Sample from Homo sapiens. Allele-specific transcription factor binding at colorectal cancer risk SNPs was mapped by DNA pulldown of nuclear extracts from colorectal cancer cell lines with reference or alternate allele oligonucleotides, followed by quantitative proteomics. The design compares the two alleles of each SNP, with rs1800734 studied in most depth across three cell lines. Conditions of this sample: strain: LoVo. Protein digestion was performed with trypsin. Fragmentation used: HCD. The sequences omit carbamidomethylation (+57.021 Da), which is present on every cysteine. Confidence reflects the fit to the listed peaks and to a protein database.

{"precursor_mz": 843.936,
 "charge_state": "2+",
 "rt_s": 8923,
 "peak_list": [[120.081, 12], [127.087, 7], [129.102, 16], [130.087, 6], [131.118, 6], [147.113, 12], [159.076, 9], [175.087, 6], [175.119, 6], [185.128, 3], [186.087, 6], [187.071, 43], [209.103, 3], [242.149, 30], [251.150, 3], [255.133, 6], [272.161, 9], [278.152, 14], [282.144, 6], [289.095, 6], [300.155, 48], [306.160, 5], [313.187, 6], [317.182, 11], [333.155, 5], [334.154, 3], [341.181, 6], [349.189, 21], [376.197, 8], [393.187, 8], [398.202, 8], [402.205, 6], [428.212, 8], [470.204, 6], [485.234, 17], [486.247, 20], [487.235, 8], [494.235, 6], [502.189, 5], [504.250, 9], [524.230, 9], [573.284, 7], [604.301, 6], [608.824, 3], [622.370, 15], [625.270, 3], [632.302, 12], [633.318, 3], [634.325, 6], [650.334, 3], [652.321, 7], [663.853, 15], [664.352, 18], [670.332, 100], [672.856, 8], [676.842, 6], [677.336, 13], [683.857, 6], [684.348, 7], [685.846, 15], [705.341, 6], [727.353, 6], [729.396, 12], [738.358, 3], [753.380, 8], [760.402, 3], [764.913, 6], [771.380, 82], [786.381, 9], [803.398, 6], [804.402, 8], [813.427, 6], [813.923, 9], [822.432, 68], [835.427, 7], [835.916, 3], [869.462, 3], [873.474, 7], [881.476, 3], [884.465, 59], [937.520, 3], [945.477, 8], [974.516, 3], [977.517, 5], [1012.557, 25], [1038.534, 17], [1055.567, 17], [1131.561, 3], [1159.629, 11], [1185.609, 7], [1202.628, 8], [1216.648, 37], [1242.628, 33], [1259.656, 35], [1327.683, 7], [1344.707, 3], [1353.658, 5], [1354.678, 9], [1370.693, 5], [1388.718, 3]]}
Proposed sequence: DALQGFK(+43.01)ITPSHAMK - 99%
PTMs: carbamylation on K7; Elemental formula: C74H119N21O22S; Observed mass: 1685.857 Da
Ions assigned: [(120.081, "Imm-F"), (129.102, "y1-H2O+"), (130.087, "y1-NH3+"), (147.113, "y1+"), (159.076, "a2+"), (185.128, "int(AL)"), (186.087, "int(QG)"), (187.071, "b2+"), (209.103, "int(HA)"), (242.149, "int(LQ)"), (272.161, "a3+"), (278.152, "y2+"), (282.144, "b3-H2O+"), (300.155, "b3+"), (313.187, "int(ALQ)"), (333.155, "int(QGF)"), (349.189, "y3+"), (376.197, "int(GFK(+43.01))"), (393.187, "int(PSHA)"), (402.205, "b7++"), (428.212, "b4+"), (485.234, "b5+"), (486.247, "y4+"), (524.230, "int(PSHAM)"), (573.284, "y5+"), (632.302, "b6+"), (652.321, "y6-H2O+"), (670.332, "y6+"), (685.846, "y12-NH3++"), (771.380, "y7+"), (786.381, "b7-NH3+"), (803.398, "b7+"), (835.427, "parent-NH3++"), (884.465, "y8+"), (1038.534, "y9-NH3+"), (1055.567, "y9+"), (1185.609, "y10-NH3+"), (1202.628, "y10+"), (1242.628, "y11-NH3+"), (1259.656, "y11+"), (1370.693, "y12-NH3+")]